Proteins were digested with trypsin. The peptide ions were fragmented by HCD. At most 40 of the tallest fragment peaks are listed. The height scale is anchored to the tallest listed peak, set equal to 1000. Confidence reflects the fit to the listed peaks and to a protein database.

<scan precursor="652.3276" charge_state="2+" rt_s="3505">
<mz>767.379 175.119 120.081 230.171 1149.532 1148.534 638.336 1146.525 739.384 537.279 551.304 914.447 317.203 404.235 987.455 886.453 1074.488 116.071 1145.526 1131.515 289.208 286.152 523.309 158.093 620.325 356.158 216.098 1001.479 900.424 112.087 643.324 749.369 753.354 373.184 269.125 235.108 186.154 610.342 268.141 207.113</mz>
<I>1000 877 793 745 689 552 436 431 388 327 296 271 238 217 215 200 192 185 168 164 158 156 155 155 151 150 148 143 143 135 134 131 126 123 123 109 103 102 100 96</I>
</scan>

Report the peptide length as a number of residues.
9 residues long.

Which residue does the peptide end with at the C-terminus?
Residue: arginine (R).

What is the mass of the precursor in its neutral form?
Neutral mass = 2 × (m/z − 1.00728) = 1302.641 Da.

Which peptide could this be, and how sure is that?
[+229.1629]-SSFSEFSQR
Assignment confidence: 0.99

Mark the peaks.
112.087 imm R-NH3, 120.081 imm F, 158.093 y1-NH3, 175.119 y1, 207.113 int SF-CO, 216.098 int SQ, 230.171 whole tag, 235.108 int SF, 286.152 y2-NH3, 289.208 a1, 317.203 b1, 373.184 y3-NH3, 404.235 b2, 523.309 a3, 537.279 y4, 551.304 b3, 610.342 a4, 620.325 b4-H2O, 638.336 b4, 643.324 prec-H2O^2, 739.384 a5, 749.369 b5-H2O, 753.354 y6, 767.379 b5, 886.453 a6, 900.424 y7, 914.447 b6, 987.455 y8, 1001.479 b7

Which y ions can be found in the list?
y1, y4, y6, y7 and y8.